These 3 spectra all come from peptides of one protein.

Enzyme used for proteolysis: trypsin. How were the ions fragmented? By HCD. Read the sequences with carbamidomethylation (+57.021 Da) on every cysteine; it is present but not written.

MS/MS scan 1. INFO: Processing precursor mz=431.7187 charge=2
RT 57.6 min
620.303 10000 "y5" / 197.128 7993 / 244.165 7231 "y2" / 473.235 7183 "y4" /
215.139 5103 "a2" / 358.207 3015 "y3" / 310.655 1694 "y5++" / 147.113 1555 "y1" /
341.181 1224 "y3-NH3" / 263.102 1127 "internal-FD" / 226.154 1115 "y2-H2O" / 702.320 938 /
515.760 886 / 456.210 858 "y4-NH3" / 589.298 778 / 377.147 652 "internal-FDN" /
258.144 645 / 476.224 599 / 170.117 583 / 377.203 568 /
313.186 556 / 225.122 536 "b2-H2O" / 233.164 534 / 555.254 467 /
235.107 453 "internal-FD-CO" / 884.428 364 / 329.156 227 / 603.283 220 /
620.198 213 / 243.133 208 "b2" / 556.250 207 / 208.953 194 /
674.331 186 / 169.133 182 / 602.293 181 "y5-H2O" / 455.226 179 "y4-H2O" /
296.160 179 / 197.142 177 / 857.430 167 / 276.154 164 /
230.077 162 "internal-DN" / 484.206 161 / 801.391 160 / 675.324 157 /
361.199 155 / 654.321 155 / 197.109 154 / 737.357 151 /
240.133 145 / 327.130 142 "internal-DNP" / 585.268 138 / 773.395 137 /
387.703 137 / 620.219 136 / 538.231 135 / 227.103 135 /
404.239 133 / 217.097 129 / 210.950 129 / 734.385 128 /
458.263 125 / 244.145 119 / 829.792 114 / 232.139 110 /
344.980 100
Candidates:
* EIFDNPK	99%

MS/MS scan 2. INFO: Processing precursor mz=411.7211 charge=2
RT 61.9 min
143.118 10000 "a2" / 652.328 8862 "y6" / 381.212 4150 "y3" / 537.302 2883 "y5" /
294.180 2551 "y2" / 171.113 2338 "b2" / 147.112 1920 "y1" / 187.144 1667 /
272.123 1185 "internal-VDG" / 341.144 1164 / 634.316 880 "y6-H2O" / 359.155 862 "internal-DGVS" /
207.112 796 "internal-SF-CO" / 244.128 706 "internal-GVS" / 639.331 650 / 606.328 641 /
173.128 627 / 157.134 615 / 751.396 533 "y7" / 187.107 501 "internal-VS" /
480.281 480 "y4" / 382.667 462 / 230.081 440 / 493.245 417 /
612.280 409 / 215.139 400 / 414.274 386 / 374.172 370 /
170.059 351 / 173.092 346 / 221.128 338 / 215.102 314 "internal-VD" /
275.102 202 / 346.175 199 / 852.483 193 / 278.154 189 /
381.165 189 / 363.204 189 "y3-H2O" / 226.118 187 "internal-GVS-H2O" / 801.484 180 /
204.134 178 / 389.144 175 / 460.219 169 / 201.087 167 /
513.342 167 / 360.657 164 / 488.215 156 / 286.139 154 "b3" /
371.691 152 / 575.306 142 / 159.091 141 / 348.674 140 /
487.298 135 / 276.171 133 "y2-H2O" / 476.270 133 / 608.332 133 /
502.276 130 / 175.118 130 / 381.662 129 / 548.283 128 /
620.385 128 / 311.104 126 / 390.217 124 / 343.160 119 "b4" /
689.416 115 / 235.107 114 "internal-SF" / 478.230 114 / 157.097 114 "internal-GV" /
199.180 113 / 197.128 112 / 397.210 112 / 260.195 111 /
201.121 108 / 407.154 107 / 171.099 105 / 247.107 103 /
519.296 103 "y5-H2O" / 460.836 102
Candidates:
* AVDGVSFK	99%

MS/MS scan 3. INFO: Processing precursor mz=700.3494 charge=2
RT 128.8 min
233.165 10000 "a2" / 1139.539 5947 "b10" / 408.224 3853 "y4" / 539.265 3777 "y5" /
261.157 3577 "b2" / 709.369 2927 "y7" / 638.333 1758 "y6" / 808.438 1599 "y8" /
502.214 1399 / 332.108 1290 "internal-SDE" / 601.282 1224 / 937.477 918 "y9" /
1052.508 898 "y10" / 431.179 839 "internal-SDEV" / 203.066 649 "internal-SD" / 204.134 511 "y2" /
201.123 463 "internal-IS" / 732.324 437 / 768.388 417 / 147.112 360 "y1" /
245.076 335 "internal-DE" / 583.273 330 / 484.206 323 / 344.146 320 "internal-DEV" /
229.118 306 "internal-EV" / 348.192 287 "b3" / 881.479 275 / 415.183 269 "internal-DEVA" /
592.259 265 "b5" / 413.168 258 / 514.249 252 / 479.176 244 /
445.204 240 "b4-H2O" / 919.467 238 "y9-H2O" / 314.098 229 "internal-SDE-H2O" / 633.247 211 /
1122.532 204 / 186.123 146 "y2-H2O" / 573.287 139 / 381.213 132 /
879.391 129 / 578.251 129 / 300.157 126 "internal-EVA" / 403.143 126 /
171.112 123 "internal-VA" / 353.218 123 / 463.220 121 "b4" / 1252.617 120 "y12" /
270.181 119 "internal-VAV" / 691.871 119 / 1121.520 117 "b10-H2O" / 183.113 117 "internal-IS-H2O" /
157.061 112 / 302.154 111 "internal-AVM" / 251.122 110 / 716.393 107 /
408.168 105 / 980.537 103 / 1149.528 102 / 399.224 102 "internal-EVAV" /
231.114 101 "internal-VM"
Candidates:
* FISDEVAVMFGGK	99%

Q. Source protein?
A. ABC transporter ATP-binding protein (B9G79_12630, A0A1Z3NA97, Bdellovibrio bacteriovorus).

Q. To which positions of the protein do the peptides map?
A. EIFDNPK (243-249), AVDGVSFK (330-337), FISDEVAVMFGGK (521-533).

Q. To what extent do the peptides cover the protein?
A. The sequence coverage is 28 of 569 residues, equal to 5%.